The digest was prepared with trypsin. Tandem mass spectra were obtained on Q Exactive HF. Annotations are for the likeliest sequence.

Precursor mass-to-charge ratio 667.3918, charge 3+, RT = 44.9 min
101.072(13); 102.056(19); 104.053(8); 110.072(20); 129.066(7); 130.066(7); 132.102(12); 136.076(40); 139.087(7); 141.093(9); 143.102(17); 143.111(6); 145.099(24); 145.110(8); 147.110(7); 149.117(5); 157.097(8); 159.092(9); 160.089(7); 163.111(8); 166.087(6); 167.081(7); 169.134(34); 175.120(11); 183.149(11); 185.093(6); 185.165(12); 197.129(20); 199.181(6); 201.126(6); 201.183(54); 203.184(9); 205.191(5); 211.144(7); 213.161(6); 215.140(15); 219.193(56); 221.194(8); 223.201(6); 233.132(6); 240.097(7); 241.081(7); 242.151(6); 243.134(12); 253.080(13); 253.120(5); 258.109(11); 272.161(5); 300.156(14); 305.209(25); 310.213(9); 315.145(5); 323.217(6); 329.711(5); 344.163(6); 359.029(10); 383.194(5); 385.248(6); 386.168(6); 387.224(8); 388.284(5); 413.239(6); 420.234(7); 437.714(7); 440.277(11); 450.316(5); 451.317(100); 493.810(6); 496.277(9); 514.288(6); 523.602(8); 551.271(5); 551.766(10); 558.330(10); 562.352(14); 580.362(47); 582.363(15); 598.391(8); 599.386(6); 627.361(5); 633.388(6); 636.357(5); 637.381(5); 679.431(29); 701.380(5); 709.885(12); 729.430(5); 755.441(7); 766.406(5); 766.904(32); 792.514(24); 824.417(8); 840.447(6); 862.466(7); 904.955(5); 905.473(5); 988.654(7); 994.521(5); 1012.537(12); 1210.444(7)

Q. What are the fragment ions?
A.
y1 451.317
y2 580.362
y3 679.431
y4 792.514
b2 243.134
b3 300.156
b4 413.239
b5 514.288
b7 755.441
b9 1012.537
y2-H2O 562.352
b5-H2O 496.277
b9-H2O 994.521
a2 215.140
a3 272.161
a4 385.248
internal-PVL 310.213
internal-QEQ 386.168
imm(Q) 101.072
imm(E) 102.056

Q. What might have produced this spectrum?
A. LEGLTLQEQPVLVEK[iTRAQ8plex] [99%]

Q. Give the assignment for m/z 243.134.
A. m/z 243.134 is due to b2, that is, the first 2 residues (LE), charge 1+.